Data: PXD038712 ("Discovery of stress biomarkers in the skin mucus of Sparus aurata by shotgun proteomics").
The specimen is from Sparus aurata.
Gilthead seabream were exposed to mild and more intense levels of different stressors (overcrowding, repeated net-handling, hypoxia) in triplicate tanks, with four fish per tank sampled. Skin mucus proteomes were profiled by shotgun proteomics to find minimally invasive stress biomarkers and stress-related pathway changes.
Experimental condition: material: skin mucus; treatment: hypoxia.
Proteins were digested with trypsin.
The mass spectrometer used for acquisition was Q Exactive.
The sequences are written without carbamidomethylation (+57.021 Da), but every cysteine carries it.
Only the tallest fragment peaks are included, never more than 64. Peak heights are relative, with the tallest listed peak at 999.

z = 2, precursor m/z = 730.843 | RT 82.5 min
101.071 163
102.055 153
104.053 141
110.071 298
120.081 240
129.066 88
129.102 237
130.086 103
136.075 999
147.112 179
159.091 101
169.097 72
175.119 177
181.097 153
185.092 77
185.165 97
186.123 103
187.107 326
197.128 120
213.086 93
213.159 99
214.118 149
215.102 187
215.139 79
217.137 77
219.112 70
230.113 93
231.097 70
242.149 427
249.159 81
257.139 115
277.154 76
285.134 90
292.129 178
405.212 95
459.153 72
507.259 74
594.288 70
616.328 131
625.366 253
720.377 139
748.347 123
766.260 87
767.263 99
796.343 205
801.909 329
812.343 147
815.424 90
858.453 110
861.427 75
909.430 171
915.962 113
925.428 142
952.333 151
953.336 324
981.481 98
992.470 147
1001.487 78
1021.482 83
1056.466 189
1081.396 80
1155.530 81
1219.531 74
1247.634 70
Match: GALYM[+15.9949]ISDASGTMK
Confidence in the match: leaning
Not ruled out: GALYMISDASGTM[+15.9949]K (doubtful)
Positional isomers that this scan does not fully resolve.
Protein: Scinderin like b (scinlb, A0A671XT38) | Organism: Sparus aurata
Fragment matches, taking the likeliest candidate: 101.071 (a_2) | 104.053 (imm M) | 129.066 (b_2) | 129.102 (y_1-H2O) | 130.086 (y_1-NH3) | 136.075 (imm Y) | 147.112 (y_1) | 242.149 (b_3) | 405.212 (b_4) | 594.288 (y_6) | 796.343 (y_8) | 909.430 (y_9) | 992.470 (y_10-CH4SO) | 1056.466 (y_10) | 1155.530 (y_11-CH4SO) | 1219.531 (y_11)